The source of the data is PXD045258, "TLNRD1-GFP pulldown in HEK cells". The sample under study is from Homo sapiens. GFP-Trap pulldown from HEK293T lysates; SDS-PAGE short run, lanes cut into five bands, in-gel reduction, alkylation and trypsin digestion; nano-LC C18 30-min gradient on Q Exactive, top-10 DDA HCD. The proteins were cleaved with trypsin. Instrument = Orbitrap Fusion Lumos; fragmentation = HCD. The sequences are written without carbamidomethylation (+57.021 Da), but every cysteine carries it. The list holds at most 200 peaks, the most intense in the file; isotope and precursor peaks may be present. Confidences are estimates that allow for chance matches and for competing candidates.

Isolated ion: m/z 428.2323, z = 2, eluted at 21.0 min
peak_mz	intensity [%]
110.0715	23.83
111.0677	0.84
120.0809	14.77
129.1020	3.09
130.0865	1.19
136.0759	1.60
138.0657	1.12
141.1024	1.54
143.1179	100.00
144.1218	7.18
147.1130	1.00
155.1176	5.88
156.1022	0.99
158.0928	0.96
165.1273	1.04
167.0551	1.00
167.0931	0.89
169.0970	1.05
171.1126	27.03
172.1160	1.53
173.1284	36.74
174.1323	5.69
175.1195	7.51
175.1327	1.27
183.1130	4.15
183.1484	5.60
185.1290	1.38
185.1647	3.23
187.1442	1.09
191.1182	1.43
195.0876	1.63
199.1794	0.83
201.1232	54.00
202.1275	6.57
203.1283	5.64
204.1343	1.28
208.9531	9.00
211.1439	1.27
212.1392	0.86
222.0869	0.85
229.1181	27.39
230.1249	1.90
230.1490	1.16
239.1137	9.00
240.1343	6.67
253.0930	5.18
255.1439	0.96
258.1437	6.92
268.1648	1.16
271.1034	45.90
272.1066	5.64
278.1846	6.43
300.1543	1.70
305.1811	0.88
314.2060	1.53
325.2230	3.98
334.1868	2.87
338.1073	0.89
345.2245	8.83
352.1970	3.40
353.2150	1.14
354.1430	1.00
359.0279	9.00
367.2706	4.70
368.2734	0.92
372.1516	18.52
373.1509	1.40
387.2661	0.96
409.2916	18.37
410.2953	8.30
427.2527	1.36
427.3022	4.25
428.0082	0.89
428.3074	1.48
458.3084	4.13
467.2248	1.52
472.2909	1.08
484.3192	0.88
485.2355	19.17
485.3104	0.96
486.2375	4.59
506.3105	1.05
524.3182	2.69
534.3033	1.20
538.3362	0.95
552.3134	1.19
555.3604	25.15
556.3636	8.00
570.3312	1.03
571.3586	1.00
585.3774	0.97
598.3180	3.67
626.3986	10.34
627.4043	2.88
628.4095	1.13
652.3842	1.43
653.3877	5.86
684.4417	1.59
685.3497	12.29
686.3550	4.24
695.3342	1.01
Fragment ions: 110.0715 is H immonium; 143.1179 is a2; 144.1218 is a2 iso1; 171.1126 is b2; 172.1160 is b2 iso1; 173.1284 is internal LS-28; 174.1323 is internal LS-28 iso1; 183.1130 is internal LS-18; 201.1232 is internal LS; 202.1275 is internal LS iso1; 230.1490 is a3; 239.1137 is internal TH; 240.1343 is b3-18; 253.0930 is y2-18; 258.1437 is b3; 271.1034 is y2; 272.1066 is y2 iso1; 314.2060 is internal LSI; 334.1868 is internal LTH-18; 352.1970 is internal LTH; 353.2150 is b4-18; 354.1430 is y3-18; 372.1516 is y3; 467.2248 is y4-18; 485.2355 is y4; 486.2375 is y4 iso1; 598.3180 is y5; 685.3497 is y6; 686.3550 is y6 iso1
Top hit: GLSILTHD (99%)
Modifications: none; Molecular formula: C37H62N10O13; Calculated mass: 854.4498 Da; Share of listed intensity explained: 62%; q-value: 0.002; Measured neutral mass: 854.450 Da; Order not shown by the fragments: G1-L2, H7-D8